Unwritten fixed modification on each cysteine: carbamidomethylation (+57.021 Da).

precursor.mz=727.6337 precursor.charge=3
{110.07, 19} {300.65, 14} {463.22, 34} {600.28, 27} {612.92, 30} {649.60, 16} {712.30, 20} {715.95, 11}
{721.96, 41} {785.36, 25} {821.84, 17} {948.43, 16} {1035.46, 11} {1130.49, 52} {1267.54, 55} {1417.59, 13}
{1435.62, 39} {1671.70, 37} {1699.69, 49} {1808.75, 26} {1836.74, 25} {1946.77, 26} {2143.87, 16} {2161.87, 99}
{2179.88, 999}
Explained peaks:
463.22,y5+
600.28,y6+ +H
300.65,y6++
785.36,y8+ +GQ
948.43,y9+ +Y
1035.46,y10+ +S
821.84,y17++
1699.69,y18+ +G
1836.74,y19+ +H
612.92,y19+++
721.96,parent-NH3+++
110.07,immonium H
Proposed peptides: {"SEQHGSSSGSS[+27.9949]SSYGQHGSGSR": "5%", "SEQHGSSSGSSS[+27.9949]SYGQHGSGSR": "5%", "SEQHGSSSGS[+27.9949]SSSYGQHGSGSR": "5%", "SEQHGS[+27.9949]SSGSSSSYGQHGSGSR": "5%"}
The site of the modification is ambiguous.

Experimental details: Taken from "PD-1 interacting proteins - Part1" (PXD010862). Taxon: Mus musculus. Short-term expanded CD4+ T cells were lysed in n-dodecyl-β-maltoside buffer. Affinity purification was on Strep-Tactin beads with D-biotin elution, then tryptic digestion. Analysis was on an Orbitrap Fusion Lumos using DDA HCD for the spectral library and SWATH-MS for quantification. The sample: material: CD4+ effector T cells; extract: Strep-Tactin affinity purification of PD-1 complexes. The protein sample was treated with trypsin for digestion. The mass spectrometer was Orbitrap Fusion Lumos. Fragment m/z values are singly charged equivalents where a charge could be assigned, and as recorded otherwise.